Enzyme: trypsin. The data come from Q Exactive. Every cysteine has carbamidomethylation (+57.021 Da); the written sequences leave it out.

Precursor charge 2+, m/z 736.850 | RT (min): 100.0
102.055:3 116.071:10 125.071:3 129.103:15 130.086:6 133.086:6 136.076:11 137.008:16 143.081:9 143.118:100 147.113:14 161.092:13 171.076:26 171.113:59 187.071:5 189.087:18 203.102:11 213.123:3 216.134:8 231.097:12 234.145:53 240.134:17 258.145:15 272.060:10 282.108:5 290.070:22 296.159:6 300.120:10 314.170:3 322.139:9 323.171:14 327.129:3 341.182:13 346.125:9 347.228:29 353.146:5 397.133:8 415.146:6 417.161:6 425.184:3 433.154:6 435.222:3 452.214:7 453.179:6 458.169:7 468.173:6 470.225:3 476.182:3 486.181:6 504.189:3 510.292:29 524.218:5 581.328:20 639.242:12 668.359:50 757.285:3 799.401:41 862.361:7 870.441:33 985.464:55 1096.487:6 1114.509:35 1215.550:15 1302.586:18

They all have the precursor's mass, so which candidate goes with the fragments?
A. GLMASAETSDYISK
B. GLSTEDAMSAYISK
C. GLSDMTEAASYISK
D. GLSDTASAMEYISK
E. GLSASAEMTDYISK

B
The number of matched b and y ions is 6 for A, 14 for B, 9 for C, 8 for D and 8 for E.

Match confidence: very strong, 99%
Matched peaks:
102.06	E immonium
129.10	y1-H2O
130.09	y1-NH3
136.08	Y immonium
143.12	a2
147.11	y1
161.09	int ST-CO
171.08	int ST-H2O
171.11	b2
187.07	int DA
189.09	int ST
203.10	int TE-CO
216.13	y2-H2O
231.10	int TE
234.15	y2
240.13	b3-H2O
258.15	b3
322.14	int SAY
341.18	b4-H2O
346.13	int TED
347.23	y3
417.16	int TEDA
433.15	int STED
435.22	int SAYI
453.18	int MSAY
470.23	b5-H2O
510.29	y4
581.33	y5
668.36	y6
799.40	y7
870.44	y8
985.46	y9
1096.49	y10-H2O
1114.51	y10
1215.55	y11
1302.59	y12